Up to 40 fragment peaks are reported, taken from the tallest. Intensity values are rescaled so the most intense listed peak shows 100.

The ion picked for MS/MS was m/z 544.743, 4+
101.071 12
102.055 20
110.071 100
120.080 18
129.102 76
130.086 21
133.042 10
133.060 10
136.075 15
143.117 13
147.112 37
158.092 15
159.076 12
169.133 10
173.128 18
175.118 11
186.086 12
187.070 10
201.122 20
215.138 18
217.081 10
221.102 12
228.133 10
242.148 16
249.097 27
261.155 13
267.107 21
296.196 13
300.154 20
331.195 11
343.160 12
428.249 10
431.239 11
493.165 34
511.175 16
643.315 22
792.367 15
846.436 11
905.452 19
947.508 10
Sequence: EHEDIKDDVDAHEPDFHK
Probability correct: 0.90
Elemental formula: C93H134N26O35; Explained intensity: 55%; Bond coverage: 5 of 17; Protein: Spectrin beta chain (LOC116290061, A0A6P8HCV3); Residues: 1148-1165
Ion assignments: {"102.055": "a(1)", "110.071": "Imm-H", "120.080": "Imm-F", "129.102": "y(1)-H2O", "130.086": "y(1)-NH3", "147.112": "y(1)", "159.076": "int DA-CO", "187.070": "int DA", "249.097": "b(2)-H2O", "267.107": "b(2)", "431.239": "y(3)", "493.165": "b(4)-H2O", "511.175": "b(4)", "643.315": "y(5)"}

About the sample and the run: Sampled organism(s): Actinia fragacea. Sample details: extract: SDT buffer protein extract, trypsin digest. The digestion used trypsin. Instrument: Q Exactive HF, HCD.